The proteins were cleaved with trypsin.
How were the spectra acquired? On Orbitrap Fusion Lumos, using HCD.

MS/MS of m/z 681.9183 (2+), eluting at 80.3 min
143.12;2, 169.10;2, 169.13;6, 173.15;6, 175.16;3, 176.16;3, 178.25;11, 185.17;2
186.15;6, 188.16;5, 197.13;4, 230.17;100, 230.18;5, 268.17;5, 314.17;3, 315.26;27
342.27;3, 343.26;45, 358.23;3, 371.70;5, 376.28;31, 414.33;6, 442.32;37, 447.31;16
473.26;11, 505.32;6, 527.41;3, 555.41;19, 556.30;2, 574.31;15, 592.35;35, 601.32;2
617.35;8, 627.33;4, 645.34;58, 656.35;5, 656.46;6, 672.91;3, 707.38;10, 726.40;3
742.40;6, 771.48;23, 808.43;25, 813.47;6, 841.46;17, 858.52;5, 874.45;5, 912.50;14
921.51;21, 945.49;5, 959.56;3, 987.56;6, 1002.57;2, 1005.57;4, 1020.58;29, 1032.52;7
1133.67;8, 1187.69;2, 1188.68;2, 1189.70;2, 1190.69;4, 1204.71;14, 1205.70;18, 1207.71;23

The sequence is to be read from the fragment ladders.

Precursor at m/z 681.9183 and 2+, hence neutral mass 1361.822 Da.

y ladder, read from the C-terminal end, beginning with water plus a proton (19.018):
y1 376.28: +357.26 = K(+229.16)
y2 505.32: +129.04 = E
y3 592.35: +87.03 = S
y4 707.38: +115.03 = D
y5 808.43: +101.05 = T
y6 921.51: +113.08 = L/I
y7 1020.58: +99.07 = V
The whole peptide (MH+) lies 342.25 above the last y ion, matching L/I with the terminal +229.16

For the b series, read from the N-terminus and start from a proton (1.007):
b1 343.26: +342.25 = L/I with the terminal +229.16
b2 442.32: +99.06 = V
b3 555.41: +113.09 = L/I
b4 656.46: +101.05 = T
b5 771.48: +115.02 = D
b6 858.52: +87.04 = S
b7 987.56: +129.04 = E
MH+ less water exceeds the last b ion by 357.26, corresponding to K(+229.16)

Peptide matched to the spectrum: (+229.16)-IVLTDSEK(+229.16), computed mass 1361.817 Da. These steps cannot tell L from I.

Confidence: very strong
Matched peaks:
- tag ion, 230.17
- a1, 315.26
- b1, 343.26
- y1, 376.28
- a2, 414.33
- b2, 442.32
- y2, 505.32
- a3, 527.41
- b3, 555.41
- y3, 592.35
- b4, 656.46
- precursor-H2O++, 672.91
- y4, 707.38
- b5, 771.48
- y5, 808.43
- b6, 858.52
- y6, 921.51
- a7, 959.56
- b7, 987.56
- y7-H2O, 1002.57
- y7, 1020.58